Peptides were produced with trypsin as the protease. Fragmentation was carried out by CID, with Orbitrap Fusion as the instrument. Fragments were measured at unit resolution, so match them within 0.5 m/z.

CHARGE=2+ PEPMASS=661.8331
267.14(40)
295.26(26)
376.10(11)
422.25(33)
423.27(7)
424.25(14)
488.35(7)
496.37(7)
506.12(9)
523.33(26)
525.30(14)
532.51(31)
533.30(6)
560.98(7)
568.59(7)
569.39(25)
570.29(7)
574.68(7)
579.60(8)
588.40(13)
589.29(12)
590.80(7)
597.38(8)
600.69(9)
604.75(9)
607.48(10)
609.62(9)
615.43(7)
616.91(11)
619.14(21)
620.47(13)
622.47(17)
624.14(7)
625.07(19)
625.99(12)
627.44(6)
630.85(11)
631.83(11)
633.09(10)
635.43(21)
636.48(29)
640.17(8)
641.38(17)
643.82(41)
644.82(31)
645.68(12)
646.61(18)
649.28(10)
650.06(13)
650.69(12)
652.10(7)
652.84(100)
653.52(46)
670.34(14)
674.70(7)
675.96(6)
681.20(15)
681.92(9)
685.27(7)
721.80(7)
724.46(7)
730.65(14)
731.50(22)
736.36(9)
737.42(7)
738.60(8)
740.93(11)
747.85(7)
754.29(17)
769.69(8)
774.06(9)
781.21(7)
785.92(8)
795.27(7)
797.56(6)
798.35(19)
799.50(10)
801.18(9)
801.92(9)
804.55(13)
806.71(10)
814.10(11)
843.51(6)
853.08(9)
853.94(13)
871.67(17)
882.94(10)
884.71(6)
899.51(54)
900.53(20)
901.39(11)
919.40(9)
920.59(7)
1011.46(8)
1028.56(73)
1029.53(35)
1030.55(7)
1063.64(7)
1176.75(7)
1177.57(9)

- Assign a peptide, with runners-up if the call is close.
  FFETQTFFQK - 0.99

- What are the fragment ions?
  267.14 a2; 295.26 b2; 422.25 y3; 423.27 y3+i; 424.25 b3; 525.30 b4; 569.39 y4; 570.29 y4+i; 588.40 y9²⁺; 652.84 prec-H2O²⁺; 670.34 y5; 736.36 b6-H2O; 754.29 b6; 798.35 y6; 799.50 y6+i; 899.51 y7; 900.53 y7+i; 1028.56 y8; 1029.53 y8+i; 1176.75 b9

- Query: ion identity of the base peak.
  Identity of m/z 652.84: prec-H2O²⁺ - the whole peptide after loss of water.